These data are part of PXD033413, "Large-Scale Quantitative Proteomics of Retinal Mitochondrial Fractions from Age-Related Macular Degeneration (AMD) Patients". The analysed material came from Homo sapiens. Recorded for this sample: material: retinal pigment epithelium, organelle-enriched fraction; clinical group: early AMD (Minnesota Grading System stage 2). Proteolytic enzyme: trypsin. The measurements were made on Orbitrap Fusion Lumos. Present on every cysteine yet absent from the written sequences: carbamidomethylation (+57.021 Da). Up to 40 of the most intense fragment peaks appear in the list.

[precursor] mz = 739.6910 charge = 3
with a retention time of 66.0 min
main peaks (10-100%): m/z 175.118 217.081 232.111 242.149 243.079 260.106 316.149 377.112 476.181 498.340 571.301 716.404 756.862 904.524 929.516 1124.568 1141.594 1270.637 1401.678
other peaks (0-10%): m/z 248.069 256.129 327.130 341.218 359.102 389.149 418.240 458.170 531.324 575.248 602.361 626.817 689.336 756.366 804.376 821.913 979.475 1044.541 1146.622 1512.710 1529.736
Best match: VCSEVLQMEPDNVNALKDR
Certainty: 99%
Competing matches: none in contention
Modifications: only the fixed ones | Monoisotopic mass: 2216.0566 Da | Error: -2.4 ppm | Intensity explained: 88% | Bond coverage: 14 of 18 | Source protein: DnaJ homolog subfamily C member 3 (DNAJC3, Q13217) | Measured neutral mass: 2216.051 Da | Order not shown by the fragments: V1-C2, S3-E4, N12-V13, K17-D18
Fragment assignments: 175.118 is y1, 217.081 is internal-SE, 232.111 is a2, 242.149 is internal-LQ, 248.069 is internal-CS, 260.106 is b2, 316.149 is internal-SEV, 327.130 is internal-PDN, 341.218 is internal-VLQ, 359.102 is internal-CSE-H2O, 377.112 is internal-CSE, 389.149 is internal-QME, 418.240 is y3, 458.170 is b4-H2O, 476.181 is b4, 531.324 is y4, 571.301 is y10++, 575.248 is b5, 602.361 is y5, 626.817 is y11-H2O++, 716.404 is y6, 756.366 is y13-H2O++, 756.862 is y13-NH3++, 821.913 is y14++, 929.516 is y8, 1044.541 is y9, 1124.568 is y10-NH3, 1141.594 is y10, 1270.637 is y11, 1401.678 is y12, 1512.710 is y13-NH3, 1529.736 is y13